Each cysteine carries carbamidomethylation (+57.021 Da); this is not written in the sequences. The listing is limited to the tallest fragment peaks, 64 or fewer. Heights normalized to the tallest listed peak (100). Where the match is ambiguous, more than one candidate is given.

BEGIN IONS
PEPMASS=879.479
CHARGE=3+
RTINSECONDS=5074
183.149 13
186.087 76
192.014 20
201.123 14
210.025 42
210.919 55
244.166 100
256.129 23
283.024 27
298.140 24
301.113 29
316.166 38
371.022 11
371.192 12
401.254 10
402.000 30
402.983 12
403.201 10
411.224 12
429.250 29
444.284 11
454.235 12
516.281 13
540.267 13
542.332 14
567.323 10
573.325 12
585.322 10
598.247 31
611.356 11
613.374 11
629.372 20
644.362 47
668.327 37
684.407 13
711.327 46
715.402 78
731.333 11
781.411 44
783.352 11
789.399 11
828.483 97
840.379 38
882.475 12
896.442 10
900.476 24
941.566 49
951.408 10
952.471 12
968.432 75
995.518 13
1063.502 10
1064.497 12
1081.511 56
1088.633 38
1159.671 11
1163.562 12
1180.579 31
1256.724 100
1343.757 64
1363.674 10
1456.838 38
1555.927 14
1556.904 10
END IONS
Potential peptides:
1) NADPAELEQIVLSPAFILAAESLPK	secure, 99%
Elemental formula: C120H194N28O38
Calculated monoisotopic mass: 2635.4109 Da
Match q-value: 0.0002
From protein: Collagen alpha-3(VI) chain (COL6A3, P12111)
Taxon: Homo sapiens
Measured neutral mass: 2635.415 Da
Order not fixed by the main ion series: N1-A2, P4-E6, S22-L23, P24-K25
Matched peaks: [(186.087, "b(2)"), (201.123, "internal-LS"), (244.166, "y(2)"), (256.129, "internal-SPA"), (298.140, "internal-PAE"), (301.113, "b(3)"), (316.166, "internal-PAF"), (371.192, "internal-LEQ"), (403.201, "internal-SPAF"), (411.224, "internal-PAEL"), (429.250, "internal-PAFI"), (444.284, "y(4)"), (540.267, "internal-PAELE"), (542.332, "internal-PAFIL"), (573.325, "y(5)"), (598.247, "b(6)"), (613.374, "internal-PAFILA"), (644.362, "y(6)"), (668.327, "internal-PAELEQ"), (711.327, "b(7)"), (715.402, "y(7)"), (828.483, "y(8)"), (840.379, "b(8)"), (941.566, "y(9)"), (951.408, "b(9)-NH3"), (968.432, "b(9)"), (1063.502, "b(10)-H2O"), (1064.497, "b(10)-NH3"), (1081.511, "b(10)"), (1088.633, "y(10)"), (1159.671, "y(11)"), (1163.562, "b(11)-NH3"), (1180.579, "b(11)"), (1256.724, "y(12)"), (1343.757, "y(13)"), (1363.674, "b(13)-NH3"), (1456.838, "y(14)")]

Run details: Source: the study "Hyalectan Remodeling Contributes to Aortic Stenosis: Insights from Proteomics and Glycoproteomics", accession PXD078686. The specimen is from Homo sapiens. Human aortic valve leaflets from heart transplant donors (controls) and from patients with calcific aortic valve disease, the latter split into noncalcified and calcified regions, were profiled by extracellular matrix proteomics to study hyalectan remodelling. This dataset holds the guanidine hydrochloride (core matrisome) extracts. Experimental condition: material: aortic valve leaflet; extract: 4 M guanidine hydrochloride extract (core matrisome), deglycosylated. The proteins had been digested by trypsin. Run on Q Exactive HF, fragmented with HCD.